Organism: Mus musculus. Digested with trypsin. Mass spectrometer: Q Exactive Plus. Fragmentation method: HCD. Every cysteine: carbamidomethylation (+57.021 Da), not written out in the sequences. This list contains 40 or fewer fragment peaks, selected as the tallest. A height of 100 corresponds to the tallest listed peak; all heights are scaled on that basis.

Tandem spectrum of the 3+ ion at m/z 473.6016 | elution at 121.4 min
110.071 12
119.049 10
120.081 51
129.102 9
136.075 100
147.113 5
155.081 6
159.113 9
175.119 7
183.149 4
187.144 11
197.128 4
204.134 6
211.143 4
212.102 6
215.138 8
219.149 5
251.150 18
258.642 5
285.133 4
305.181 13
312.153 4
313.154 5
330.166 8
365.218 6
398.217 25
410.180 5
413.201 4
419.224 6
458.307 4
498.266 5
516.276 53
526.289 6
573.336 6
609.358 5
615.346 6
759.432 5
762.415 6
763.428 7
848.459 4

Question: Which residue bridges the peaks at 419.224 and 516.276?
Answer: For a gap of 97.052, the match is proline (P), with residue mass 97.053.

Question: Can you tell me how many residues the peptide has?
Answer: 13 amino acid residues.

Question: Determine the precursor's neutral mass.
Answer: Take the m/z, subtract 1.00728, multiply what remains by 3, and you get 1417.783 Da.

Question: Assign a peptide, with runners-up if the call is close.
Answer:
1. LTLDTIFVPNTGK (prob. 0.98)

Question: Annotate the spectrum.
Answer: y_1 = 147.113, y_2 = 204.134, y_3 = 305.181, y_4 = 419.224, y_5 = 516.276, y_5^2 = 258.642, y_6 = 615.346, y_7 = 762.415, b_2 = 215.138, y_1-H2O = 129.102, y_5-H2O = 498.266, b_2-H2O = 197.128, b_5-H2O = 526.289, a_2 = 187.144, int TLD-H2O = 312.153, int TLD = 330.166, imm(F) = 120.081

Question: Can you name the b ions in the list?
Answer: b2.

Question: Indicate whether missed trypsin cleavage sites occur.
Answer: No site was missed.